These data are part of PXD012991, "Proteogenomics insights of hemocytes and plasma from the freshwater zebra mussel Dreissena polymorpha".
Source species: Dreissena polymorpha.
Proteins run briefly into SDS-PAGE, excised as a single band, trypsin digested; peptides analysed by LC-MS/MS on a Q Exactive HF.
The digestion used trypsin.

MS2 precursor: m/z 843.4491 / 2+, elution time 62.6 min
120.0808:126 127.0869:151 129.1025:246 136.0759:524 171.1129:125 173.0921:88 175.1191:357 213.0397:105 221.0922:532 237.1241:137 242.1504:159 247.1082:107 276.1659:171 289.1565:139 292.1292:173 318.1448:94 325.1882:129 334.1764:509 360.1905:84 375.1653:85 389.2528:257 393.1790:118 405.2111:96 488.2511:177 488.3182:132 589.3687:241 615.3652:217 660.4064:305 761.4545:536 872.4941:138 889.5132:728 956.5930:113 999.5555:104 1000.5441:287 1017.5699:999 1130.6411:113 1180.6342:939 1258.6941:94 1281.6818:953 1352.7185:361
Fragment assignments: 175.12 (y1 +R); 276.17 (y2 +T); 389.25 (y3 +L); 488.32 (y4 +V); 589.37 (y5 +T); 660.41 (y6 +A); 761.45 (y7 +T); 889.51 (y8 +Q); 1017.57 (y9 +Q); 1180.63 (y10 +Y); 1281.68 (y11 +T); 1352.72 (y12 +A); 221.09 (b2 +YG); 334.18 (b3 +L); 405.21 (b4 +A); 872.49 (y8-17); 999.56 (y9-18); 1000.54 (y9-17); 488.25 (b5-18); 171.11 (GL internal); 173.09 (AT internal); 242.15 (GLA internal); 292.13 (YQ internal); 375.17 (TYQ-18 internal); 393.18 (TYQ internal); 136.08 (immonium Y)
What it could be:
1. YGLATYQQTATVLTR (prob. 0.99)
Molecular formula: C75H120N20O24 | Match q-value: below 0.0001 | Protein: Transglutaminase-like domain-containing protein (DPMN_165243, A0A9D4EVQ6) | Protein positions: 978-992 | Protein's organism: Dreissena polymorpha